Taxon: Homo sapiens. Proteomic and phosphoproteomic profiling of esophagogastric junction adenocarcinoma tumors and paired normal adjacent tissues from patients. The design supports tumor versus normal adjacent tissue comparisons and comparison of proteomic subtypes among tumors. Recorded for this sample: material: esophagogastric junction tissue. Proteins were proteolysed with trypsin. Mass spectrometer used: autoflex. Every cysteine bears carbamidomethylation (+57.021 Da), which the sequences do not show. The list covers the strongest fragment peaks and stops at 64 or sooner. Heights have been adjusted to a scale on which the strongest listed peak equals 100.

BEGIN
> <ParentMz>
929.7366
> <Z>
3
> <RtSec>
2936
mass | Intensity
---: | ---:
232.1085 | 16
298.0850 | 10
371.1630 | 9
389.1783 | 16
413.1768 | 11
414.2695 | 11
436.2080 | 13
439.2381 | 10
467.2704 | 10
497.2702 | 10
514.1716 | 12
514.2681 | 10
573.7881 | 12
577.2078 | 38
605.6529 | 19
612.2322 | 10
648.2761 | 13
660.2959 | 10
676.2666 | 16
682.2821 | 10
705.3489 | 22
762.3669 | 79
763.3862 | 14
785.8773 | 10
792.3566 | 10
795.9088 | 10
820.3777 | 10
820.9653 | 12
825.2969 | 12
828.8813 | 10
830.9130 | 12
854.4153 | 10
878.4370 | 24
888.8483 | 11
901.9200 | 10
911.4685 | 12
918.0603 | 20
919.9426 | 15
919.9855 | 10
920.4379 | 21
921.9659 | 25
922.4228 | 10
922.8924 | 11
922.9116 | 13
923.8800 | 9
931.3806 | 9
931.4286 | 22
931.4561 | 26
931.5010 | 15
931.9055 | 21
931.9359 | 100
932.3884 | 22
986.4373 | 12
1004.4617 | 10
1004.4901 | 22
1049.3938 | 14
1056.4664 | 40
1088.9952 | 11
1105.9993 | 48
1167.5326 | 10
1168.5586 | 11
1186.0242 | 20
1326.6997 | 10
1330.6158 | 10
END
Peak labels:
y7 705.3489
y8 762.3669
y17++ 854.4153
y20++ 1056.4664
y21++ 1105.9993
y22++ 1186.0242
b5 577.2078
b6 676.2666
a6 648.2761
ID: [-17.0265]-QGTFCVDCETYHTAASTLGSQGQTGK
Match probability: 60%
Not ruled out: none in contention